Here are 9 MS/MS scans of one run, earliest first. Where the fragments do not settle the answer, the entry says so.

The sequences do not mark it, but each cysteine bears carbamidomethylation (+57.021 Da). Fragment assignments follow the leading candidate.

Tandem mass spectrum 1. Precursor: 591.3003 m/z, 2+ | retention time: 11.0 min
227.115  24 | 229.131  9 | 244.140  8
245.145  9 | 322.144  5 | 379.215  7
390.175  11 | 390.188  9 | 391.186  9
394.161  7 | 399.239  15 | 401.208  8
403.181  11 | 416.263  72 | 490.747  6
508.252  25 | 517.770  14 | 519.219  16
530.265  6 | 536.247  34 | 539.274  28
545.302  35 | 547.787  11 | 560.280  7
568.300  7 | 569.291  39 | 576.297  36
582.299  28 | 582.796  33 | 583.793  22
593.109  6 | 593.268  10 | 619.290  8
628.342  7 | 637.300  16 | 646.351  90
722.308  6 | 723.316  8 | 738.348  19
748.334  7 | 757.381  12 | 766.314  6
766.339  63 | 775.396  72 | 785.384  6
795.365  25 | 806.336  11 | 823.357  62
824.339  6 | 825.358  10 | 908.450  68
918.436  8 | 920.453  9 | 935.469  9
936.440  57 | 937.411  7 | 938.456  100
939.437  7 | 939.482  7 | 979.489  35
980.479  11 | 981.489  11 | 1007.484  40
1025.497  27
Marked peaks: none
Possible sequences: no peptide assigned

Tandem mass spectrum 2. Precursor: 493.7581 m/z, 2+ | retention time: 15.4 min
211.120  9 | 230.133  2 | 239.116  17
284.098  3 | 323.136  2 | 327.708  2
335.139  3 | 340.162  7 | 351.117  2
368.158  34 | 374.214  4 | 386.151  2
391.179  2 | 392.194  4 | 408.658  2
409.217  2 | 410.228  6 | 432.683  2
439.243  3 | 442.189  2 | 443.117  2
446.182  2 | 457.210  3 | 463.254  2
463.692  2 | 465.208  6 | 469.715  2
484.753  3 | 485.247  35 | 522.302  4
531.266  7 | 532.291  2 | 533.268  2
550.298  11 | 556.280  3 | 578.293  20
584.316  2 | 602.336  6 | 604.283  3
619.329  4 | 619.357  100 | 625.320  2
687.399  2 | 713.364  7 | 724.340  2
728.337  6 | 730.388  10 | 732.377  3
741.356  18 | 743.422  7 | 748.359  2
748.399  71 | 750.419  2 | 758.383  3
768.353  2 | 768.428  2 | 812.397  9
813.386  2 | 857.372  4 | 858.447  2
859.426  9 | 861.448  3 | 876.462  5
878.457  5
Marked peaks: none
Possible sequences: no reliable match

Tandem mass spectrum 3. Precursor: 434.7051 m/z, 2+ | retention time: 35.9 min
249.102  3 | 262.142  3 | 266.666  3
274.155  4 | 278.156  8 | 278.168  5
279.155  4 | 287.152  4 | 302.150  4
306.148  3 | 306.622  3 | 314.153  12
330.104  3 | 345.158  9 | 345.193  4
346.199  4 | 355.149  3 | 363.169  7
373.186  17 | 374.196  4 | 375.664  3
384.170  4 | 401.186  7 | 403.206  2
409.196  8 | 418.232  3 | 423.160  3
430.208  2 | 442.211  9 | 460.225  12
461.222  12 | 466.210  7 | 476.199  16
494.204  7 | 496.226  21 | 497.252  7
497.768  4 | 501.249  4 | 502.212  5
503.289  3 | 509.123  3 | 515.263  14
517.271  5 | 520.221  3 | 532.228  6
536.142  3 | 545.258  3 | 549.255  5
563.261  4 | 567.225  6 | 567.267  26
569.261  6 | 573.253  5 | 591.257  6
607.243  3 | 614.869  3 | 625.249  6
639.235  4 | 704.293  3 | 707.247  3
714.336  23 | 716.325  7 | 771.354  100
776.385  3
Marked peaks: y2 = 278.156; y3 = 409.196; y4 = 496.226; y5 = 567.267; y6 = 714.336; y7 = 771.354; b3 = 302.150; b4 = 373.186; b5 = 460.225; b6 = 591.257; y5-H2O = 549.255; b5-H2O = 442.211; b6-H2O = 573.253; b7-H2O = 704.293; a3 = 274.155; a4 = 345.193; int(FAS) = 306.148; int(GFAS) = 363.169
Possible sequences:
1. PGFASMMK (very strong, 99%)

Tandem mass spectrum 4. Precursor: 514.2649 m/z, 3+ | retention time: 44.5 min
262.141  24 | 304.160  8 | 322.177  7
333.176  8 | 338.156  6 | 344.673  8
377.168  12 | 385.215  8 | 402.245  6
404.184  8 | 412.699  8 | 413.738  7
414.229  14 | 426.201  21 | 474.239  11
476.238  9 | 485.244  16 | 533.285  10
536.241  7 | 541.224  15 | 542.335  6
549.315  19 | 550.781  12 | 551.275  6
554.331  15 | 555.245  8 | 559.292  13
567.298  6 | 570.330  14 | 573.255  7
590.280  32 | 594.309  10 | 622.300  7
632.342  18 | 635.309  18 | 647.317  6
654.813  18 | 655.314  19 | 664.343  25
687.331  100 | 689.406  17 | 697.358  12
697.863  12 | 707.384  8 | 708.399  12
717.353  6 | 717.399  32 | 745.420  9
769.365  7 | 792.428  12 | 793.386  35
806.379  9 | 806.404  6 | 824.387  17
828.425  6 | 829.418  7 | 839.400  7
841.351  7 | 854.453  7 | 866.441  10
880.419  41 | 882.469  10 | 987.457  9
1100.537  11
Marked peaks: y2 = 262.141; y3 = 377.168; y4 = 476.238; y5 = 590.280; y6 = 687.331; y7 = 824.387; y7²⁺ = 412.699; y8 = 987.457; y9 = 1100.537; y9²⁺ = 550.781; y12²⁺ = 697.358; b5 = 554.331; b6 = 717.399; b7 = 854.453; b9²⁺ = 533.285; y5-NH3 = 573.255; y7-H2O = 806.379; y7-NH3²⁺ = 404.184; a6 = 689.406; int(PNVD) = 426.201; int(PNVDD) = 541.224; y12²⁺+i = 697.863
Possible sequences:
1. FIT[-18.0106]PIYHPNVDDK (strong, 85%)
2. other (very weak, 15%)

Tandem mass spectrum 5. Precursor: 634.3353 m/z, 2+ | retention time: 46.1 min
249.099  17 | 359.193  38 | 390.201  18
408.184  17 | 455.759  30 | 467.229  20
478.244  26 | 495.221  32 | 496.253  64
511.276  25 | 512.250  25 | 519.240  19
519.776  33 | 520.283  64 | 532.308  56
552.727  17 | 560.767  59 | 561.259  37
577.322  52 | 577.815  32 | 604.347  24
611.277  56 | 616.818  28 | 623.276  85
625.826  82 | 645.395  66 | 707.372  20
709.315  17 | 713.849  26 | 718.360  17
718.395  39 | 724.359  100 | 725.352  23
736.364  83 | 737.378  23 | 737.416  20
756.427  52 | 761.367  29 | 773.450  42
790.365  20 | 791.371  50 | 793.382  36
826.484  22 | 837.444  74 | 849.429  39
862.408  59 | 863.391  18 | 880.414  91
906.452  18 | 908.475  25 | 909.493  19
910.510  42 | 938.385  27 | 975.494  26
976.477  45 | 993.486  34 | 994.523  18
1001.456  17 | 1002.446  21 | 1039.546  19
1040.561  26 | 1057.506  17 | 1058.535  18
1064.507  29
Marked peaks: y5 = 532.308; y6 = 645.395; y7 = 773.450; y8 = 910.510; y8²⁺ = 455.759; y9 = 1039.546; y9²⁺ = 520.283; b4 = 495.221; b5 = 623.276; b6 = 736.364; b7 = 793.382; b8 = 880.414; b9 = 993.486; y7-NH3 = 756.427; y9-H2O²⁺ = 511.276; b6-H2O = 718.360; b8-H2O = 862.408; b8-NH3 = 863.391; b9-H2O = 975.494; b9-NH3 = 976.477; parent-NH3²⁺ = 625.826
Possible sequences:
1. DLEHQLGSLQK (very strong, 99%)

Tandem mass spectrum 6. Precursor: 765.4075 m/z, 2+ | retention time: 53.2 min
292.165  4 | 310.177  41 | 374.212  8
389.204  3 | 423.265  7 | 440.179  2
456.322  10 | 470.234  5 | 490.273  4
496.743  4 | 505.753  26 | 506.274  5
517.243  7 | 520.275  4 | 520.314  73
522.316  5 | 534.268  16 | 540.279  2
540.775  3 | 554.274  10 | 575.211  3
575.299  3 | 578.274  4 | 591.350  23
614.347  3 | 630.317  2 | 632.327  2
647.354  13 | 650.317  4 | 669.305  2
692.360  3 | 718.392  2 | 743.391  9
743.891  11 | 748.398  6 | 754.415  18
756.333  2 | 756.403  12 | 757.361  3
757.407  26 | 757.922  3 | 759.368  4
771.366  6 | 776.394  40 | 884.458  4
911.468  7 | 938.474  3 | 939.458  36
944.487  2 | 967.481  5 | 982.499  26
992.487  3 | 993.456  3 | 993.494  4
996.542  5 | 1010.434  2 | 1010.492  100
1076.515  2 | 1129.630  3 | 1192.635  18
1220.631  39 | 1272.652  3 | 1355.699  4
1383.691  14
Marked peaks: none
Possible sequences: unidentified

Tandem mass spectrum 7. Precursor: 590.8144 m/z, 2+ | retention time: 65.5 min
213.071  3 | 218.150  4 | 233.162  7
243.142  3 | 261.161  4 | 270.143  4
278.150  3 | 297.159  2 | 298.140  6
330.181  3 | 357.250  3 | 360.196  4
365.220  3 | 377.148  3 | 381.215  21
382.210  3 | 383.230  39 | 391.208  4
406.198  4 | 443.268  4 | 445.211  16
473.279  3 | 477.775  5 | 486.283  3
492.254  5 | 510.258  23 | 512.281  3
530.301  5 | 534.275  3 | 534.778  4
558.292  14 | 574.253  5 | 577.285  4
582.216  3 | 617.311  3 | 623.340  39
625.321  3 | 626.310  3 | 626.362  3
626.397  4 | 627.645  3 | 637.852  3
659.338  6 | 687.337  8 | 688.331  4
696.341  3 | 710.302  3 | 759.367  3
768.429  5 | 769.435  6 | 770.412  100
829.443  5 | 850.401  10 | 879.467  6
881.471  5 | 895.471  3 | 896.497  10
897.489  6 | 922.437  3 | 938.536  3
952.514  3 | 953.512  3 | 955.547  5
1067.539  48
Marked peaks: y2 = 218.150; y3 = 381.215; y4 = 510.258; y5 = 623.340; y6 = 770.412; y8 = 952.514; y9 = 1067.539; y9²⁺ = 534.275; b3 = 298.140; b5 = 558.292; a3 = 270.143; a5 = 530.301; int(LF) = 261.161; int(S[-18.0106]LF) = 330.181; int(LEY) = 406.198; int(S[-18.0106]LFL) = 443.268; int(DS[-18.0106]LF) = 445.211; y9²⁺+i = 534.778; y8+i = 953.512
Possible sequences:
1. IDS[-18.0106]LFLEYAK (weak, 60%)
2. ID[-18.0106]SLFLEYAK (very weak, 30%)

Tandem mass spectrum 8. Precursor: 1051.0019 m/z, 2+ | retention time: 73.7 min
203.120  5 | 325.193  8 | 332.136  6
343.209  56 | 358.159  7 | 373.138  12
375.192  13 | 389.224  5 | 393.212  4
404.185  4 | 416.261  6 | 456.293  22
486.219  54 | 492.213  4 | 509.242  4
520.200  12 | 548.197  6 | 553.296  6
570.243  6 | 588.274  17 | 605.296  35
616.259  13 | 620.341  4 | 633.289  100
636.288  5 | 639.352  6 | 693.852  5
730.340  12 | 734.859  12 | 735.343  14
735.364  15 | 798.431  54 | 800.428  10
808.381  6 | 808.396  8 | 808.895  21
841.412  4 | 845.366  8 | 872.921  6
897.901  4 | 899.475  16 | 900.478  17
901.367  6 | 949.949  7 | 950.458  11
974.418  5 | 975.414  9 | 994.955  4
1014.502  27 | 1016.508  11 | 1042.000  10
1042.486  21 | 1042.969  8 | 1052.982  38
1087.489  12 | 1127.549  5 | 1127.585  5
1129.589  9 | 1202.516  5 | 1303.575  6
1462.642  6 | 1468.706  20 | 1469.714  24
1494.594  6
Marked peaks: none
Possible sequences: unknown

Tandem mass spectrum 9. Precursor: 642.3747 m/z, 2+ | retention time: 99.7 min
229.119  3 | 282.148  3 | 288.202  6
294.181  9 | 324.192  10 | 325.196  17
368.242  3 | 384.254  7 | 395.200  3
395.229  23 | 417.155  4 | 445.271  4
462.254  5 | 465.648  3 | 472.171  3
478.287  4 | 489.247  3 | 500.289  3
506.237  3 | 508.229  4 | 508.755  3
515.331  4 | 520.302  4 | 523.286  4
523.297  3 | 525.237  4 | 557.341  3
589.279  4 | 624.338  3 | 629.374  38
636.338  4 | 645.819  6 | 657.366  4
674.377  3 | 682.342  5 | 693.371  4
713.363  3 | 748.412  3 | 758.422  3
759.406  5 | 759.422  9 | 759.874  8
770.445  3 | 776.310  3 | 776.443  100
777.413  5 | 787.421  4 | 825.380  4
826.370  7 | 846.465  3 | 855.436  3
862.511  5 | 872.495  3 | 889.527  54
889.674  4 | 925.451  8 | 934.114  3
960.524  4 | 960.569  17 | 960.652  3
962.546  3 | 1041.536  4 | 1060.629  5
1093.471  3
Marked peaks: y2 = 288.202; y4 = 515.331; y5 = 629.374; y6 = 776.443; y7 = 889.527; y7²⁺ = 445.271; y8 = 960.569; b3 = 324.192; b4 = 395.229; y6-NH3 = 759.422; y7-NH3 = 872.495; int(IFNN) = 489.247
Possible sequences:
1. [-18.0106]-EIVAIFNNLLR (moderate, 75%)
2. other (very weak, 25%)

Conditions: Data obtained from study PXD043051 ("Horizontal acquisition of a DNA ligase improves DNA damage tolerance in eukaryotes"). Source species: Adineta vaga. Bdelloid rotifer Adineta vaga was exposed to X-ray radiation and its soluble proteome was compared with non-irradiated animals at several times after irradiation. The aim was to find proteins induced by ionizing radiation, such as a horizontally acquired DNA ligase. Sample details: material: whole animal soluble protein extract. The protein sample was treated with trypsin for digestion. The instrument was timsTOF Pro.